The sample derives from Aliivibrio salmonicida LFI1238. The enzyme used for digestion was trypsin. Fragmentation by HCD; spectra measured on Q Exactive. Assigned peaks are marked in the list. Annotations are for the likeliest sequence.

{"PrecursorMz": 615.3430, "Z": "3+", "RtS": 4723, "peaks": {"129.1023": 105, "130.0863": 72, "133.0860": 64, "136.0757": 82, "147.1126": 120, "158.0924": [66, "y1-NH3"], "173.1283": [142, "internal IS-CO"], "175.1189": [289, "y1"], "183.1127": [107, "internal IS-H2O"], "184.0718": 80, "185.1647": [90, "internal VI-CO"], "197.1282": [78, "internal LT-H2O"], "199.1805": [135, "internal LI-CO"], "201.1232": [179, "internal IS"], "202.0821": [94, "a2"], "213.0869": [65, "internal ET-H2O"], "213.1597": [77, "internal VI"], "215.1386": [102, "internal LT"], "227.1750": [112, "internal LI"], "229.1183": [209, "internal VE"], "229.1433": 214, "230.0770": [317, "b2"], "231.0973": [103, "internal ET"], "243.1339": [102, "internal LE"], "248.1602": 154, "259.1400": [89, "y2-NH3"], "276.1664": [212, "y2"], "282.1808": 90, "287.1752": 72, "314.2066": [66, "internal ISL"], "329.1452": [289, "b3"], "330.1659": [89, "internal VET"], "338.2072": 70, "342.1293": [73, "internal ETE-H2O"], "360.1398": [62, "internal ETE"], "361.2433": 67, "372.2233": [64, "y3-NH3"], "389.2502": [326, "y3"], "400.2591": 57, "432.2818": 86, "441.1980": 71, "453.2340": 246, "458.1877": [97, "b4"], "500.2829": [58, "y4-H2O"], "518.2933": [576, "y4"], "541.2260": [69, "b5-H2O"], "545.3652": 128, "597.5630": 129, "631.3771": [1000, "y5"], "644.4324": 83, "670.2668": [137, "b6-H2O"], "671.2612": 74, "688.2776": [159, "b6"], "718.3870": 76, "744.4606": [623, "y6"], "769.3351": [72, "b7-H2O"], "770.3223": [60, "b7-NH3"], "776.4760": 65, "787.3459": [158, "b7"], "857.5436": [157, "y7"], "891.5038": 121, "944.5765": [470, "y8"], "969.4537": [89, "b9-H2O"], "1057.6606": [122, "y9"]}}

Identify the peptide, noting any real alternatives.
* NDVETEVISLILELTR (high, 90%)

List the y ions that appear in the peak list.
y1, y2, y3, y4, y5, y6, y7, y8 and y9.

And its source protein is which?
Flp pilus assembly protein (rcpC, B6EQZ2), residues 191 to 206.

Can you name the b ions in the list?
b2, b3, b4, b6 and b7.

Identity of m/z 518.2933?
The ion y4 gives the peak at m/z 518.2933; it corresponds to the last 4 residues (ELTR), charge 1+.